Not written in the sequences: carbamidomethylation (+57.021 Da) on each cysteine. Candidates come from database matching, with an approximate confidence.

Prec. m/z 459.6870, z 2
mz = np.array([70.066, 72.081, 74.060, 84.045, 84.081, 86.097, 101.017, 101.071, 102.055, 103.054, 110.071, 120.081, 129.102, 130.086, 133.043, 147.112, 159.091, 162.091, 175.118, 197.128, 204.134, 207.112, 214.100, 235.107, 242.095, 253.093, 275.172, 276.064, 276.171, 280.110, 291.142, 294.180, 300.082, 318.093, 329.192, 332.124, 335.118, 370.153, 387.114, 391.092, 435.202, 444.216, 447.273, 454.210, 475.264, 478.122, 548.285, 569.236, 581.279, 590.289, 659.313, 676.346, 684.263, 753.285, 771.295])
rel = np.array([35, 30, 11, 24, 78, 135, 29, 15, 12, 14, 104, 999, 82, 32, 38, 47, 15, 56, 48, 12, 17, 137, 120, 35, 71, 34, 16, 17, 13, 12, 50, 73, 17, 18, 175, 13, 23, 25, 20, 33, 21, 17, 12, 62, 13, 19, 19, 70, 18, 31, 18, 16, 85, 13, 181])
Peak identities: 147.112 y1, 294.180 y2, 454.210 y3, 569.236 y4, 684.263 y5, 771.295 y6, 235.107 b2, 129.102 y1-H2O, 130.086 y1-NH3, 276.171 y2-H2O, 753.285 y6-H2O, 332.124 b3-H2O, 207.112 a2, 276.064 internal DC, 300.082 internal SDD-H2O, 318.093 internal SDD, 391.092 internal DDC, 478.122 internal SDDC, 84.081 imm(K-NH3), 120.081 imm(F), 133.043 imm(C(cam))
Putative IDs:
- FSDDCFK (99%)
Chemical formula: C40H55N9O14S
Monoisotopic mass: 917.3589 Da
Explained intensity: 62%
Protein match: Lysosomal Pro-X carboxypeptidase (5579822, Q179R9)
Location: 373-379
Neutral mass: 917.359 Da
Order not fixed by the main ion series: none

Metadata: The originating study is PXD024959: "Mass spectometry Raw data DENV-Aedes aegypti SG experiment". Species in the dataset: Aedes aegypti and Dengue virus. Protease: trypsin.